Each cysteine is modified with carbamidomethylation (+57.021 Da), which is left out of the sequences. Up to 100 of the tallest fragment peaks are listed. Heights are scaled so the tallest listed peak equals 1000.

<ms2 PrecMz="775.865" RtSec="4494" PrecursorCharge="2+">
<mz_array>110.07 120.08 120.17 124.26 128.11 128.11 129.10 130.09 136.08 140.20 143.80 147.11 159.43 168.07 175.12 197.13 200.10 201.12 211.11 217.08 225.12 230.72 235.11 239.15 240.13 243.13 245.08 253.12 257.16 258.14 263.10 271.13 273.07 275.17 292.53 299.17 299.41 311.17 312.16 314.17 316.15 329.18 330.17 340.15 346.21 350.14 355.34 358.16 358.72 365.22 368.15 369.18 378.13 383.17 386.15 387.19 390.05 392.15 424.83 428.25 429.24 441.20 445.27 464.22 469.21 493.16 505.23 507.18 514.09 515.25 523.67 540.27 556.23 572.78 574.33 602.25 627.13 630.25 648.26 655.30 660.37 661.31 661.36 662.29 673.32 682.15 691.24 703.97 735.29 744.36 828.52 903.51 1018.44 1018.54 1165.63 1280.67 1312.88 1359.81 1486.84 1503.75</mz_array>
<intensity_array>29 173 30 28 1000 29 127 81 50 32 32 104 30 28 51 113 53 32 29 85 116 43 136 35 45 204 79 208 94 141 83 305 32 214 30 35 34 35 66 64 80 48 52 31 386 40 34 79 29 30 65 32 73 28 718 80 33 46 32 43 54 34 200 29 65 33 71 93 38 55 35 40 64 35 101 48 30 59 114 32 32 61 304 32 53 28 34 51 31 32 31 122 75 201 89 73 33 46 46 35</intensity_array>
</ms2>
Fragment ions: 147.11 (y1 +K) | 275.17 (y2 +Q) | 346.21 (y3 +A) | 445.27 (y4 +V) | 271.13 (b2 +[Acetyl]-LD) | 386.15 (b3 +D) | 129.10 (y1-18) | 130.09 (y1-17) | 257.16 (y2-18) | 258.14 (y2-17) | 329.18 (y3-17) | 428.25 (y4-17) | 253.12 (b2-18) | 368.15 (b3-18) | 128.11 (a1) | 243.13 (a2) | 358.16 (a3) | 200.10 (internal-AQ) | 201.12 (internal-LS) | 217.08 (internal-SE) | 235.11 (internal-DF-28) | 245.08 (internal-DE) | 263.10 (internal-DF) | 299.17 (internal-VAQ) | 312.16 (internal-ELS-18) | 316.15 (internal-SEV) | 330.17 (internal-ELS) | 378.13 (internal-DDF) | 387.19 (internal-SEVA) | 392.15 (internal-FDE) | 493.16 (internal-DDFD) | 120.08 (imm. F)
Proposed peptide: [Acetyl]-LDDFDELSEVAQK (confidence 0.99)
Modified residues: acetylation on the N-terminus; Molecular formula: C67H103N15O27; Matched intensity: 59%; Bonds covered: 6 of 12; Order not shown by the fragments: L1-D2, F4-E9

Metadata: The sample analysed here came from Homo sapiens. Experimental condition: clinical group: histologically normal; time: adult; material: pancreas; extract: SDS-PAGE gel protein fractionation; method: gel fractionation, LTQ Orbitrap Elite; fraction: 18. Proteolysis was carried out with trypsin. Ion dissociation was performed by HCD.